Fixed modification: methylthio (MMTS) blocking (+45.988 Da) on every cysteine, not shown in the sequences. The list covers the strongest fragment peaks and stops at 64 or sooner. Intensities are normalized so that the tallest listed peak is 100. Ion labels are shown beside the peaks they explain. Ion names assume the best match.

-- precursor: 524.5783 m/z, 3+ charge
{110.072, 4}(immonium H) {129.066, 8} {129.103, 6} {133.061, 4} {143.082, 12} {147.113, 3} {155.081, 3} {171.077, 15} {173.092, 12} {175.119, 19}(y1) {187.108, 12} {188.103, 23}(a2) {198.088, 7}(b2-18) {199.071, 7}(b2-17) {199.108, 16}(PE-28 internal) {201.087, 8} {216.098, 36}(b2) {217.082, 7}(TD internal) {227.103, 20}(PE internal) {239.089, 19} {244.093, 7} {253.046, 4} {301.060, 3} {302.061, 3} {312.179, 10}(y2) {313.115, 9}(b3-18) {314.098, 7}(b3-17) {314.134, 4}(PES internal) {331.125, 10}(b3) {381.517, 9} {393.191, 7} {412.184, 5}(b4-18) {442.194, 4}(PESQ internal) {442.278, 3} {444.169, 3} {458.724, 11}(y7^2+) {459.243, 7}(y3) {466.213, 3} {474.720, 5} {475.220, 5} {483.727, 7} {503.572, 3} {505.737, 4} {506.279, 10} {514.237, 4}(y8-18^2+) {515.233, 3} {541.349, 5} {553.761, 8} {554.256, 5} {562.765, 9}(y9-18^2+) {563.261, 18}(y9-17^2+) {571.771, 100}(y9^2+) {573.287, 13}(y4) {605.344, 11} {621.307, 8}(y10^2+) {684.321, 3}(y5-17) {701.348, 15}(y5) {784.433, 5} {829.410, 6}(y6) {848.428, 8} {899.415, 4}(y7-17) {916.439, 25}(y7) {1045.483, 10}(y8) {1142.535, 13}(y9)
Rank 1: NTDVPESQQNFHR
Posterior probability: 99%
Mods: none
Elemental formula: C65H98N22O24
Calculated monoisotopic mass: 1570.7124 Da
Mass error: +0.4 ppm
Share of listed intensity explained: 66%
Cleavages seen: 11 of 12
Source protein: PHD finger protein 3 (PHF3, Q92576)
Location: 531-543
Species: Homo sapiens
Order not shown by the fragments: N1-T2

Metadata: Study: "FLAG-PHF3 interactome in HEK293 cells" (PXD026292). Organism of origin: Homo sapiens. The protein sample was treated with trypsin for digestion. The fragmentation method was HCD, and the measurements were made on Q Exactive.